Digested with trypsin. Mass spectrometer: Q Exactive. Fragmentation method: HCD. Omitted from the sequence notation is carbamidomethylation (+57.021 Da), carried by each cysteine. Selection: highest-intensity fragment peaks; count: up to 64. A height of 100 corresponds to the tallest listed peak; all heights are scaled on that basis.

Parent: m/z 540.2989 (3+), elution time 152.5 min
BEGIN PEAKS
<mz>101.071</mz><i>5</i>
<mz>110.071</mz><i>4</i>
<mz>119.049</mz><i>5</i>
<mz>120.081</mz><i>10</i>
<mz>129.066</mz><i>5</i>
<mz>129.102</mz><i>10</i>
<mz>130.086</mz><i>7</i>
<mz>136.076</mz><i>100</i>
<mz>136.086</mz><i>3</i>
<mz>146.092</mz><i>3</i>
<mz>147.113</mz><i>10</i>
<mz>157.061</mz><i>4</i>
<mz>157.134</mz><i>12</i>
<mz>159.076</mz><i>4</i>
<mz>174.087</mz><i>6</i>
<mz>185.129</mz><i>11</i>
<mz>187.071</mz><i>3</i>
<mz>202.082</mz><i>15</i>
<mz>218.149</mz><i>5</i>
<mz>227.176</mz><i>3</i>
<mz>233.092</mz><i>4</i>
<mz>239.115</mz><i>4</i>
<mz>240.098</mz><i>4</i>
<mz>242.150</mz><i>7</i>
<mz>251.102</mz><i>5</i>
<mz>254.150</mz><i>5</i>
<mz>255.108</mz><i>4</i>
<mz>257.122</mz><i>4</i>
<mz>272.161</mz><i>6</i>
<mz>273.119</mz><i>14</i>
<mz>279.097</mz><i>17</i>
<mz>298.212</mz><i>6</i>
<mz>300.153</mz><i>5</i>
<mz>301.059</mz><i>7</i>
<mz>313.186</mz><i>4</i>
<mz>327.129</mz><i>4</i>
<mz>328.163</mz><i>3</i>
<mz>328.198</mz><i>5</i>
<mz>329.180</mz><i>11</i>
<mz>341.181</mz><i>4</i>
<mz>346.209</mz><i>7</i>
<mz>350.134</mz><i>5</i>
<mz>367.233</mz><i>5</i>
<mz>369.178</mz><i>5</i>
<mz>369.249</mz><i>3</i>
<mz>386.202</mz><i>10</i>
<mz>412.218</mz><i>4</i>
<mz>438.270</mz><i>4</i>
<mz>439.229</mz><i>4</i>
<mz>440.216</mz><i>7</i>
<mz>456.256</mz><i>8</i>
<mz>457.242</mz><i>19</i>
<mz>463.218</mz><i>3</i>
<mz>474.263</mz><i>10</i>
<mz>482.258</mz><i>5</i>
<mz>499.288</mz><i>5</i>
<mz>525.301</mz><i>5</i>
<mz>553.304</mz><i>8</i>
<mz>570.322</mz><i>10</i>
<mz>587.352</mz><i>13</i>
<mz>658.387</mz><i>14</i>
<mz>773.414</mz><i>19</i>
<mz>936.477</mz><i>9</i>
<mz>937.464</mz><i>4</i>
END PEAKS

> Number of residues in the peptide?
The peptide is 15 residues long.

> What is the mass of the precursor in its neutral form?
From (m/z − 1.00728) × 3 we get 1617.875 Da.

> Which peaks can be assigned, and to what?
Q immonium at 101.071; y1-18 at 129.102; y1-17 at 130.086; Y immonium at 136.076; y1 at 147.113; internal AL-28 at 157.134; internal SA at 159.076; a2 at 174.087; internal AL at 185.129; internal DA at 187.071; b2 at 202.082; y2 at 218.149; internal LL at 227.176; internal LQ at 242.150; internal YD-28 at 251.102; internal SAL-18 at 254.150; b3-18 at 255.108; internal QQ at 257.122; internal SAL at 272.161; b3 at 273.119; internal YD at 279.097; internal ALL at 298.212; internal DAL at 300.153; internal ALQ at 313.186; internal QQA at 328.163; y3-18 at 328.198; y3-17 at 329.180; y3 at 346.209; internal YDA at 350.134; b4-17 at 369.178; internal ALLA at 369.249; b4 at 386.202; y4-18 at 456.256; y4-17 at 457.242; internal AIYD at 463.218; y4 at 474.263; b5-17 at 482.258; b5 at 499.288; b6 at 570.322; y5 at 587.352; y6 at 658.387; y7 at 773.414; y8 at 936.477

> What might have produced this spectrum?
NSALLAIYDALQQAK
Est. probability: 99%

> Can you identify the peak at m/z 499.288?
m/z 499.288 corresponds to b5, i.e. the first 5 residues (NSALL), charge 1+.

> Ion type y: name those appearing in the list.
y1, y2, y3, y4, y5, y6, y7 and y8.